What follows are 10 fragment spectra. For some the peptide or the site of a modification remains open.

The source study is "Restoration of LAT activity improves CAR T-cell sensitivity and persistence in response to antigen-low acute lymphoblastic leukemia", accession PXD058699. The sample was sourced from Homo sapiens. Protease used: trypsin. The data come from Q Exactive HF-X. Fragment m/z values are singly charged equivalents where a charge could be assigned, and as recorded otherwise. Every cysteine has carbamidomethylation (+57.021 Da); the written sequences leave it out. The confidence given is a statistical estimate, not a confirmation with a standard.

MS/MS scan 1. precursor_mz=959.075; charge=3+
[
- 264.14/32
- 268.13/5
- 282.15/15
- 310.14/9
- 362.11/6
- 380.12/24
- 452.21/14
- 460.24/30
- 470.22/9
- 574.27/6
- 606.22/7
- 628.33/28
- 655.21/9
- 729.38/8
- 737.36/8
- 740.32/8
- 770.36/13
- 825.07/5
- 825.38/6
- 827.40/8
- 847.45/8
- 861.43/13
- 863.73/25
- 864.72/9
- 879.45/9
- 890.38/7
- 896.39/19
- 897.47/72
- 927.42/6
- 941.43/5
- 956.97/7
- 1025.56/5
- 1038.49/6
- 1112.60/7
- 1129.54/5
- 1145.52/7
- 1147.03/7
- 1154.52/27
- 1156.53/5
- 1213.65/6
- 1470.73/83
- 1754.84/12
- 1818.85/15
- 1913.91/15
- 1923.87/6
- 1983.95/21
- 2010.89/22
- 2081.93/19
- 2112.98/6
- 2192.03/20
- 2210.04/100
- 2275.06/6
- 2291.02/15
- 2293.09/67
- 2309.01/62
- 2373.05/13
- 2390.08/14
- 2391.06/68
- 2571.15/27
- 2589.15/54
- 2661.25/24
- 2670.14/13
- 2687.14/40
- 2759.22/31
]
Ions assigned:
b3-H3PO4+: 268.13
y4+: 460.24
b5-H3PO4+: 470.22
PCTSK internal: 574.27
y6+: 628.33
y7+: 729.38
y16-H3PO4++: 827.40
y9-H2O+: 879.45
y9+: 897.47
y19-H3PO4++: 956.97
y10+: 1025.56
y11+: 1112.60
y22-H2O++: 1145.52
y22++: 1154.52
y12+: 1213.65
y14+: 1470.73
y17-H3PO4+: 1754.84
y18+: 1923.87
y20-H3PO4+: 1983.95
y19+: 2010.89
y20+: 2081.93
y21-H3PO4+: 2112.98
y22-H3PO4+: 2210.04
y22-NH3+: 2291.02
y23-H2O+: 2391.06
y25-H2O+: 2589.15
Putative peptide: TS[+79.9663]PTTPEASATNS[+79.9663]PCTSKPATPAPSEK
Match confidence: 0.70
Other contenders: TSPTT[+79.9663]PEASATNS[+79.9663]PCTSKPATPAPSEK, probability 0.20

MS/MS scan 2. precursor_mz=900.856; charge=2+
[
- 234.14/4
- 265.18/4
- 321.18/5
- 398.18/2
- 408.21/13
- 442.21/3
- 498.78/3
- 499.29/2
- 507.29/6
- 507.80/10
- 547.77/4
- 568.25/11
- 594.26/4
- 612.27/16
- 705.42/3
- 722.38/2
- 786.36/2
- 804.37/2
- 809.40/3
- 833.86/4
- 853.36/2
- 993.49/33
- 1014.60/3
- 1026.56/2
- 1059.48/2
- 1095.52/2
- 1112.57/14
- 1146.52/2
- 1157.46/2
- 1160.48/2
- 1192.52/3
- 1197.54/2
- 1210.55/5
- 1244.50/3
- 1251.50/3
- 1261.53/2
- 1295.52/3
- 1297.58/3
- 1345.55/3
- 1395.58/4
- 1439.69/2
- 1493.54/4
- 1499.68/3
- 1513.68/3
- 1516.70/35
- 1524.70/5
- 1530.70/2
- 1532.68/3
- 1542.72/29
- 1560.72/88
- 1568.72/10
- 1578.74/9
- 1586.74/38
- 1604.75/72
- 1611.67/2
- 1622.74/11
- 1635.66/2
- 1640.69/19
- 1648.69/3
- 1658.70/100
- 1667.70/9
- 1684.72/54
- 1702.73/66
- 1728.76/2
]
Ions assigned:
y2+: 234.14
y3+: 321.18
y4+: 408.21
b4-H3PO4+: 442.21
y8+: 722.38
y9+: 809.40
y11+: 993.49
y12+: 1160.48
y13-NH3+: 1244.50
y13+: 1261.53
b13-H3PO4+: 1295.52
y15+: 1532.68
Putative peptide: T[+79.9663]SRDTS[+79.9663]PSSGSAVSSSK
Match confidence: 0.70
Other contenders: TS[+79.9663]RDTS[+79.9663]PSSGSAVSSSK, probability 0.15

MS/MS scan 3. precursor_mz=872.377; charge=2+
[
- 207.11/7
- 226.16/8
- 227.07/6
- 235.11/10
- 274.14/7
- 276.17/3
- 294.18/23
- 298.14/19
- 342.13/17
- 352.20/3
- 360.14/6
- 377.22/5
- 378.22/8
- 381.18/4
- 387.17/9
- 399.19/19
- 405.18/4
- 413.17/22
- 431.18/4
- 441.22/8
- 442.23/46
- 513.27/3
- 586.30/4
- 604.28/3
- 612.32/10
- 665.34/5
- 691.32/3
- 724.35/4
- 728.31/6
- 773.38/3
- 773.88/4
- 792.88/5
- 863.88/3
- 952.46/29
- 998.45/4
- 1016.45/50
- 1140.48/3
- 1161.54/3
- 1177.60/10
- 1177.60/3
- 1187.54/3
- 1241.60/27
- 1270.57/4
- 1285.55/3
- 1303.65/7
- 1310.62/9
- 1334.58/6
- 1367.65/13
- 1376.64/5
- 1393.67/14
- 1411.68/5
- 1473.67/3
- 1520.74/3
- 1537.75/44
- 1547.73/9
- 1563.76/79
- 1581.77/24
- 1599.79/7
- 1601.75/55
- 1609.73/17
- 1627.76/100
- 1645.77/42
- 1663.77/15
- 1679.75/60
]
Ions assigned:
a2+: 207.11
b2+: 235.11
y2-H2O+: 276.17
y2+: 294.18
y3-CH4SO+: 377.22
b4-H3PO4+: 405.18
y3+: 441.22
y4+: 604.28
y5+: 691.32
b6+: 728.31
y8-CH4SO+: 952.46
y8-H2O+: 998.45
y8+: 1016.45
b10+: 1140.48
y10-CH4SO+: 1177.60
y10+: 1241.60
y11-H3PO4+: 1310.62
y12-H3PO4+: 1411.68
Putative peptide: YATS[+79.9663]PKPNNSYM[+15.9949]FK
Match confidence: 0.75
Other contenders: YAT[+79.9663]SPKPNNSYM[+15.9949]FK, probability 0.25

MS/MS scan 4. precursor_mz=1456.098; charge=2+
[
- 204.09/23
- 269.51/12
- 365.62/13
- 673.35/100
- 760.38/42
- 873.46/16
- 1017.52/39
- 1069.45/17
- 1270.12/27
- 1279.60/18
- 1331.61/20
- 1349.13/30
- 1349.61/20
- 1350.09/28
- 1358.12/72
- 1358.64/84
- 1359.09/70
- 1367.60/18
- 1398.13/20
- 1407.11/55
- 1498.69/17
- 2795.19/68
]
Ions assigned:
y6+: 673.35
y7+: 760.38
y8+: 873.46
y10+: 1017.52
y20-NH3++: 1069.45
precursor-H3PO4++: 1407.11
Putative peptide: S[+79.9663]SQGTESGKDS[+79.9663]EQENGLGSLSPSDLNK
Match confidence: 0.10
Other contenders: S[+79.9663]S[+79.9663]QGTESGKDSEQENGLGSLSPSDLNK, probability 0.10; S[+79.9663]SQGTES[+79.9663]GKDSEQENGLGSLSPSDLNK, probability 0.10; SS[+79.9663]QGTESGKDS[+79.9663]EQENGLGSLSPSDLNK, probability 0.05

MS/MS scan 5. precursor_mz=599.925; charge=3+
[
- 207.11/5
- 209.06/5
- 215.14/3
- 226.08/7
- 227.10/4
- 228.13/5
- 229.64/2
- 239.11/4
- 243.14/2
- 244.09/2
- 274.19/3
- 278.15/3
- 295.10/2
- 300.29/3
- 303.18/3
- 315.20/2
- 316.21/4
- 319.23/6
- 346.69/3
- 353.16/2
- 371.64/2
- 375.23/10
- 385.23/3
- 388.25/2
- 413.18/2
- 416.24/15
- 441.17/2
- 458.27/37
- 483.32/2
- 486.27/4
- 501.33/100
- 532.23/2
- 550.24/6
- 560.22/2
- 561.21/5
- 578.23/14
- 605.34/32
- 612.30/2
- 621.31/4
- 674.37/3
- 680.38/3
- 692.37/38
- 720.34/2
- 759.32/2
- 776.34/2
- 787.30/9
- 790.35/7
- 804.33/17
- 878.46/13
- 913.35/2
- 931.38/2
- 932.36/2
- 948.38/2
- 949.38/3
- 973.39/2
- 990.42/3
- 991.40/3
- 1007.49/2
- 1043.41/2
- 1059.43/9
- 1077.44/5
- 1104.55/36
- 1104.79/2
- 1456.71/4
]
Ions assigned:
b2-H2O+: 226.08
PE internal: 227.10
y4-H3PO4++: 229.64
TH internal: 239.11
b2+: 244.09
y2+: 274.19
y5-H3PO4++: 303.18
y6-H3PO4++: 346.69
NTH internal: 353.16
y3+: 375.23
PEW internal: 413.18
b4-H2O+: 441.17
y4-H3PO4+: 458.27
HPEW internal: 550.24
b5-H2O+: 578.23
y5-H3PO4+: 605.34
y10-H3PO4++: 621.31
y6-H3PO4+: 692.37
y6+: 790.35
b7-H2O+: 804.33
y7-H3PO4+: 878.46
b8-H2O+: 990.42
b8-NH3+: 991.40
y8-H3PO4+: 1007.49
b9-H2O+: 1077.44
y9-H3PO4+: 1104.55
y12-H3PO4+: 1456.71
Putative peptide: ENNTHPEWSFT[+79.9663]TVR
Match confidence: 0.90
Other contenders: ENNTHPEWSFTT[+79.9663]VR, probability 0.05
Molecular formula: C75H109N22O28P

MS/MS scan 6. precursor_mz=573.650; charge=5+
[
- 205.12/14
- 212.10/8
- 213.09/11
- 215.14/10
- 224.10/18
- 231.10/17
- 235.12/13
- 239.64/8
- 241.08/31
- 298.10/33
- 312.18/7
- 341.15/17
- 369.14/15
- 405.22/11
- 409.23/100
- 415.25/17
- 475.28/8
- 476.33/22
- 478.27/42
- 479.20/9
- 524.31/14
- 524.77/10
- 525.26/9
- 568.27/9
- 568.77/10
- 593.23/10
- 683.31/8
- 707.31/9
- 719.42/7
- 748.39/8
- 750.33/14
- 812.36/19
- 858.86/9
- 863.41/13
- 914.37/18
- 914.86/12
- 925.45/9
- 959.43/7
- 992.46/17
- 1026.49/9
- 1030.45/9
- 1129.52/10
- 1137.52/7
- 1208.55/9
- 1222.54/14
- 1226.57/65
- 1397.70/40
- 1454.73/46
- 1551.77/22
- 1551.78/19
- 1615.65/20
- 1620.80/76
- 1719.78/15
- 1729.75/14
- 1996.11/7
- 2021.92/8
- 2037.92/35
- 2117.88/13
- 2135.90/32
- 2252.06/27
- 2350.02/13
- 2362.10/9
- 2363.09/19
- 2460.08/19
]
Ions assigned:
y3++: 205.12
GGP internal: 212.10
TL internal: 215.14
a2+: 231.10
PH internal: 235.12
b2-H2O+: 241.08
b3-H2O+: 298.10
y2+: 312.18
b4-H2O+: 369.14
y3+: 409.23
y7+: 748.39
y19+++: 750.33
y8+: 863.41
y9+: 992.46
y10+: 1129.52
y11-H2O+: 1208.55
y11+: 1226.57
y18-H3PO4+: 2037.92
y18-H2O+: 2117.88
y18+: 2135.90
y20-H3PO4+: 2252.06
y20+: 2350.02
y21-H2O+: 2460.08
Putative peptide: EEGAQTLEEDRAQT[+79.9663]PHEDGGPQPHR
Match confidence: 0.85
Other contenders: -
Molecular formula: C113H175N38O48P

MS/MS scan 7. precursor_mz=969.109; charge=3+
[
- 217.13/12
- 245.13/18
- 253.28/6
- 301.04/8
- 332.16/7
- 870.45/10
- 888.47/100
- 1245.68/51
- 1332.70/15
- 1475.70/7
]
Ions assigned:
PF-CO internal: 217.13
PF internal: 245.13
SPF internal: 332.16
y8-H2O+: 870.45
y8+: 888.47
y11+: 1245.68
y12+: 1332.70
Putative peptide: VSTTTDS[+79.9663]PVS[+79.9663]PAQAASPFIPLDELSSK
Match confidence: 0.25
Other contenders: VS[+79.9663]TTTDSPVS[+79.9663]PAQAASPFIPLDELSSK, probability 0.05; VS[+79.9663]TTTDS[+79.9663]PVSPAQAASPFIPLDELSSK, probability 0.05

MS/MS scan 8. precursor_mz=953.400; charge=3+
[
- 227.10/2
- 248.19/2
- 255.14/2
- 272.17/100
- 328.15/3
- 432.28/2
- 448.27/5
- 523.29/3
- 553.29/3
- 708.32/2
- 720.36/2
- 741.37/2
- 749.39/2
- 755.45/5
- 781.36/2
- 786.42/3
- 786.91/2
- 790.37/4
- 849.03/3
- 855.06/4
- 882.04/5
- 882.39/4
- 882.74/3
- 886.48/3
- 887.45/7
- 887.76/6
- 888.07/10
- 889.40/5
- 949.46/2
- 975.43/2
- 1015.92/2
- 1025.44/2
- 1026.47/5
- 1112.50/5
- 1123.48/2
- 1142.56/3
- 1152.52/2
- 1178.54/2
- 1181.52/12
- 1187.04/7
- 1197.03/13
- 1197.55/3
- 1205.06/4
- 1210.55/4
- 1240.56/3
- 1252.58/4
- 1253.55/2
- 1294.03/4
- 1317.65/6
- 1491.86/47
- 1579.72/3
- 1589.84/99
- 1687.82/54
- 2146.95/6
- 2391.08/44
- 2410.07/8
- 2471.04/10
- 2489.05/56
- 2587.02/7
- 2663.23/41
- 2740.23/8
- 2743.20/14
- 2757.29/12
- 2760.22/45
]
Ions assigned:
y2-NH3+: 255.14
y2+: 272.17
y14-H3PO4++: 741.37
y14-H2O++: 781.36
b9+: 975.43
b10+: 1112.50
b20-H3PO4++: 1123.48
b11-H3PO4+: 1181.52
b23++: 1294.03
y14+: 1579.72
b23-H3PO4+: 2489.05
b23+: 2587.02
Putative peptide: SESGTDLREHS[+79.9663]PSES[+79.9663]EKEVVGADPR
Match confidence: 0.20
Other contenders: SESGTDLREHS[+79.9663]PS[+79.9663]ESEKEVVGADPR, probability 0.15; S[+79.9663]ESGTDLREHSPSES[+79.9663]EKEVVGADPR, probability 0.10; S[+79.9663]ESGTDLREHSPS[+79.9663]ESEKEVVGADPR, probability 0.10

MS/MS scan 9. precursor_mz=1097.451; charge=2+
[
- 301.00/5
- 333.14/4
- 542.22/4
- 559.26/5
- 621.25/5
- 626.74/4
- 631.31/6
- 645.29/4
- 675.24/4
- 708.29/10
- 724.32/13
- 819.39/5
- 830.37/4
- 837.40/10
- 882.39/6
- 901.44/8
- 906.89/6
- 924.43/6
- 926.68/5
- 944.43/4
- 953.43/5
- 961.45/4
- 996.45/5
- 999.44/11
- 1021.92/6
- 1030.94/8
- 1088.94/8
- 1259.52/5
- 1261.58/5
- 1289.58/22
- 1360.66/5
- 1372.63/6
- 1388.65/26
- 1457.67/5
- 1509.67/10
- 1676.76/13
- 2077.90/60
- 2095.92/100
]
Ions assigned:
y4-H3PO4+: 333.14
y7-H3PO4+: 621.25
b11++: 645.29
y8-H3PO4+: 708.29
b6+: 724.32
b7-H2O+: 819.39
b15-NH3++: 830.37
b7+: 837.40
b16++: 882.39
precursor-NH3++: 1088.94
y13-H3PO4+: 1259.52
a11+: 1261.58
b11+: 1289.58
a12+: 1360.66
b12+: 1388.65
b13-H2O+: 1457.67
y15-H3PO4+: 1509.67
b15+: 1676.76
Putative peptide: TSFNHHINSNHVSSNSTGSS[+79.9663]
Match confidence: 0.50
Other contenders: TSFNHHINSNHVSSNSTGS[+79.9663]S, probability 0.15; TSFNHHINSNHVSSNST[+79.9663]GSS, probability 0.15

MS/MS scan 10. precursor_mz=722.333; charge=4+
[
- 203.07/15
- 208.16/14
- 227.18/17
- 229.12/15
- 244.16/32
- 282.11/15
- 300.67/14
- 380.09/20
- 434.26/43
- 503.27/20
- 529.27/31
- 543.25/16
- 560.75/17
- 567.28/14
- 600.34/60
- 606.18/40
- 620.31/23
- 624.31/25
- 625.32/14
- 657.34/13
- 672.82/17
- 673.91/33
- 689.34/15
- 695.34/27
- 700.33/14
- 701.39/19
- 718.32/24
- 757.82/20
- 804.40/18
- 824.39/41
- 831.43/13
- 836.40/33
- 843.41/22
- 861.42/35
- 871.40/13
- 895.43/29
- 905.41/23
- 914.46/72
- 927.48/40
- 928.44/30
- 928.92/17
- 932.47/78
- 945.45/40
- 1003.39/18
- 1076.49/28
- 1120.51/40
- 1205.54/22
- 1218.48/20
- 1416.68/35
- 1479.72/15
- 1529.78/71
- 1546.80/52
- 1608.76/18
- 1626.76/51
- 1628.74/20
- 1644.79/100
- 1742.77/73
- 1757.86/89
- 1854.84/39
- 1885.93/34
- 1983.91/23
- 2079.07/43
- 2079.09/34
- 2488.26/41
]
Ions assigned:
b2+: 203.07
b3-H2O+: 282.11
y5++: 300.67
y4+: 503.27
y5+: 600.34
y12-H2O++: 700.33
y6+: 701.39
y23+++: 895.43
y8-NH3+: 928.44
y8+: 945.45
y9+: 1076.49
y10+: 1205.54
y18+: 2079.09
Putative peptide: DSPDS[+79.9663]PEPPNKKPLVEMDETPQVEK
Match confidence: 0.80
Other contenders: DS[+79.9663]PDSPEPPNKKPLVEMDETPQVEK, probability 0.10